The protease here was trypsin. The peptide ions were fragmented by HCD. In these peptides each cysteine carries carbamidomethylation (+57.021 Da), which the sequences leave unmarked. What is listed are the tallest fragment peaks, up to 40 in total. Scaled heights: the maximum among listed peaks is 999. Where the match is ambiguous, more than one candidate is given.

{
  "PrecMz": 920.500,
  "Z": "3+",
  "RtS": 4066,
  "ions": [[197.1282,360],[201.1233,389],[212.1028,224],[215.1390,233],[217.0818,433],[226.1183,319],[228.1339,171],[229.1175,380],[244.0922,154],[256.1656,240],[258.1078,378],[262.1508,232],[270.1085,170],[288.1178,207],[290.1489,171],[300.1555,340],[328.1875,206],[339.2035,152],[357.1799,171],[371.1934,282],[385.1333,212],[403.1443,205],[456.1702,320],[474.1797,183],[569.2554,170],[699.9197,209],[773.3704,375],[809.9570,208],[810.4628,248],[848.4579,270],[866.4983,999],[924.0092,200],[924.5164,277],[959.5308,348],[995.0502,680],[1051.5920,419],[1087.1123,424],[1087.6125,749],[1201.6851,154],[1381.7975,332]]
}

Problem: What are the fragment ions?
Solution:
  848.4579 y8
  699.9197 y13++
  809.9570 y15++ +GY
  866.4983 y16++ +I
  924.0092 y17++ +D
  959.5308 y18++ +A
  995.0502 y19++ +A
  1051.5920 y20++ +I
  1087.1123 y21++ +A
  217.0818 b2 +SE
  288.1178 b3 +A
  403.1443 b4 +D
  474.1797 b5 +A
  1381.7975 y13-NH3
  270.1085 b3-H2O
  385.1333 b4-H2O
  456.1702 b5-H2O
  569.2554 b6-H2O
  197.1282 PV internal
  201.1233 DI-CO internal
  228.1339 LGG internal
  229.1175 DI internal
  256.1656 ALA internal
  258.1078 ADA internal
  300.1555 DAL internal
  371.1934 ADAL internal
  810.4628 y15++ isotope
  924.5164 y17++ isotope
  1087.6125 y21++ isotope

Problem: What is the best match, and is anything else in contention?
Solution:
1. SEADALAIAADIGYPVVVRPSYVLGGR - 0.99

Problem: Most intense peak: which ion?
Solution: The ion observed at m/z 866.4983 is y16++. It represents the last 16 residues (IGYPVVVRPSYVLGGR), charge 2+.

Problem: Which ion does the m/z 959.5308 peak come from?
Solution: The ion y18++ gives the peak at m/z 959.5308; it corresponds to the last 18 residues (ADIGYPVVVRPSYVLGGR), charge 2+.